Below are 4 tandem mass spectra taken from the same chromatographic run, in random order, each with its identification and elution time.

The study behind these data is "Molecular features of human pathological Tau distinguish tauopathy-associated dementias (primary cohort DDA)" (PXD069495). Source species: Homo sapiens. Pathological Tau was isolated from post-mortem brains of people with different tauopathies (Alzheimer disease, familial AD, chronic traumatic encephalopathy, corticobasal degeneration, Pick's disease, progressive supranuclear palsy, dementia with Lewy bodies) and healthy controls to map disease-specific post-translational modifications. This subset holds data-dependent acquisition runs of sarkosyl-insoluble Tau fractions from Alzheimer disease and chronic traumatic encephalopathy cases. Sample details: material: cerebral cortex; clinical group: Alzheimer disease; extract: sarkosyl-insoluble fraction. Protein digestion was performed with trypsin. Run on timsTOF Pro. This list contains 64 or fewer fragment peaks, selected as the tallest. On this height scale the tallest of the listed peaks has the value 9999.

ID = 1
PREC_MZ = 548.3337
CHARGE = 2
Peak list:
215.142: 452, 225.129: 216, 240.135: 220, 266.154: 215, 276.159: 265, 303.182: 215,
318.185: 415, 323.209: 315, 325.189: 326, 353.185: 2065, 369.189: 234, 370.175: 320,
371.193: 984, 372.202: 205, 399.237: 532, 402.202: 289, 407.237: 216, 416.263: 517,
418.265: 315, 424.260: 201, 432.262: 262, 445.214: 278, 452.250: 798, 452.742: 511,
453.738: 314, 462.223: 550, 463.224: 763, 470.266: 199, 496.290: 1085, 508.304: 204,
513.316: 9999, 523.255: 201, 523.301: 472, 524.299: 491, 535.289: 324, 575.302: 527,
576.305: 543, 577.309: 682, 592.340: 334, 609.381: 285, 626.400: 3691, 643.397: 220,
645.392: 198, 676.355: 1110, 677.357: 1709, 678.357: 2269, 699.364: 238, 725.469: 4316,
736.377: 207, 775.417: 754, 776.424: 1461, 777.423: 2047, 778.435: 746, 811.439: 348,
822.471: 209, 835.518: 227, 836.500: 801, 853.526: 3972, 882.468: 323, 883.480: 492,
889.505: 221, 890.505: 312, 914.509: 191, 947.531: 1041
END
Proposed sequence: EIQVIPLQR, 0.99
Annotated peaks:
215.142	a2
303.182	y2
353.185	b3-H2O
371.193	b3
399.237	y3-NH3
416.263	y3
452.250	b4-H2O
470.266	b4
496.290	y4-NH3
513.316	y4
626.400	y5
725.469	y6
836.500	y7-NH3
853.526	y7
Eluted at 53.5 min

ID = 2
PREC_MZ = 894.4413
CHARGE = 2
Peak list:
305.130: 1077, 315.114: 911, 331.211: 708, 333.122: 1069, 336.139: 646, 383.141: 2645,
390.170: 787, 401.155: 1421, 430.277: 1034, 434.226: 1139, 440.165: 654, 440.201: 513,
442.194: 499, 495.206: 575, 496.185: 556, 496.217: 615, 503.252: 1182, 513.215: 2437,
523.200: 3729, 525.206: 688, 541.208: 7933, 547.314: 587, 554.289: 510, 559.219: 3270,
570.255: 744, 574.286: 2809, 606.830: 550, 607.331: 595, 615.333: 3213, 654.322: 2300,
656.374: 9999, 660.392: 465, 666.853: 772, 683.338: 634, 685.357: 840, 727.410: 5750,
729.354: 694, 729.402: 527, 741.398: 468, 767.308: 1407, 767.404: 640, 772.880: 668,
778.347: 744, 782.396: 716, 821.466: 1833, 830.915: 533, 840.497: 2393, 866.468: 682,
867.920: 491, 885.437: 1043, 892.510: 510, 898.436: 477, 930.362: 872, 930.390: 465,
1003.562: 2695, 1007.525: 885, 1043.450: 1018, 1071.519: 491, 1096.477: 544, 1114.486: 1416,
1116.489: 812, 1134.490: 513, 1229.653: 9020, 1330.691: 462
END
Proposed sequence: EPC(pam)GTPEYLAPEVVGR, 0.99
Annotated peaks:
315.114	int C(pam)GT-H2O
331.211	y3
333.122	int C(pam)GT
383.141	b3-H2O
390.170	int PEY
401.155	b3
430.277	y4
440.165	b4-H2O
503.252	int PEYL
541.208	b5-H2O
559.219	b5
574.286	int PEYLA
615.333	y11^2+
656.374	y6
685.357	y13-H2O^2+
727.410	y7
767.308	b7-H2O
772.880	y14-NH3^2+
840.497	y8
885.437	parent-H2O^2+
930.362	b8-H2O
1003.562	y9
1043.450	b9-H2O
1114.486	b10-H2O
1229.653	y11
1330.691	y12
Eluted at 58.7 min

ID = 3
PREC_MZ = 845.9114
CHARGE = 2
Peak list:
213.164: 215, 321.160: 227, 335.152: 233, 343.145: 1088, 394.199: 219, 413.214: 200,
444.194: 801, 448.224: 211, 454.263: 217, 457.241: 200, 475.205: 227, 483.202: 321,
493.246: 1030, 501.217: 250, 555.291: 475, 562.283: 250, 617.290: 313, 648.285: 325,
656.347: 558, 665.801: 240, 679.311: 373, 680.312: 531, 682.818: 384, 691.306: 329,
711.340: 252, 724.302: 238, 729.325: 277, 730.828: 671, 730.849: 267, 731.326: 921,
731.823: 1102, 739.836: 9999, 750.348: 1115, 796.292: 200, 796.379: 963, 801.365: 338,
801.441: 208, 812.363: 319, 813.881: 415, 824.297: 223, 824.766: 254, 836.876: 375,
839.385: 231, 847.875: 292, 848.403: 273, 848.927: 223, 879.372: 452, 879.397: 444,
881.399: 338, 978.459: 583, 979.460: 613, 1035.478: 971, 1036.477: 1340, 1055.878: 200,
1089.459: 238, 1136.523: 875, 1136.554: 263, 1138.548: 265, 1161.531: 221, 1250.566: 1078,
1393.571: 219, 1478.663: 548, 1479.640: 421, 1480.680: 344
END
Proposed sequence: VLPMNTGVEAGETAC(pam)K, 0.99
Annotated peaks:
321.160	y2
343.145	int PMN
444.194	int PMNT
493.246	y4
501.217	int PMNTG
555.291	b5
656.347	b6
679.311	y6
691.306	y13^2+
730.828	y14-H2O^2+
731.326	y14-NH3^2+
731.823	y14-NH3^2+ M+1
739.836	y14^2+
750.348	y7
796.379	y15^2+
879.397	y8
978.459	y9
979.460	y9 M+1
1035.478	y10
1136.523	y11
1250.566	y12
1478.663	y14
Eluted at 42.6 min

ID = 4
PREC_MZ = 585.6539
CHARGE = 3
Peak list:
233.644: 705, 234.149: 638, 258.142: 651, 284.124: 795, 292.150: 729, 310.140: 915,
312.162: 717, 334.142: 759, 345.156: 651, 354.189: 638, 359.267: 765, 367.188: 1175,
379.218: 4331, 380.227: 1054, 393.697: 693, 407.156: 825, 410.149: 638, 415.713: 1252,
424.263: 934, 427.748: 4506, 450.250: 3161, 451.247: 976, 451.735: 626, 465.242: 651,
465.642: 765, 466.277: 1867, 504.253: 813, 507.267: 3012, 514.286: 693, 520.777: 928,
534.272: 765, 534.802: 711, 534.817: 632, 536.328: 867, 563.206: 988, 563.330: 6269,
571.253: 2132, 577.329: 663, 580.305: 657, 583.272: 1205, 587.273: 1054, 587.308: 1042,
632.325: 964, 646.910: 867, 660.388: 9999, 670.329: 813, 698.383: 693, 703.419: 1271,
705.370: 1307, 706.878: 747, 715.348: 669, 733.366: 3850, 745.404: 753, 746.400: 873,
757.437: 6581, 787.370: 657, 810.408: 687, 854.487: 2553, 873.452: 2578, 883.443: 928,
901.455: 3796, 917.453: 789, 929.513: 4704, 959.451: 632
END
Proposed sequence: AGHLAGPEPAPPPPPPPR, 0.99
Annotated peaks:
233.644	y4^2+
284.124	int GPE
367.188	b8^2+
379.218	y7^2+
415.713	b9^2+
427.748	y8^2+
450.250	b5
466.277	y4
507.267	b6
563.330	y5
660.388	y6
705.370	a8
715.348	b8-H2O
733.366	b8
745.404	y15^2+
757.437	y7
854.487	y8
883.443	b10-H2O
901.455	b10
Eluted at 33.3 min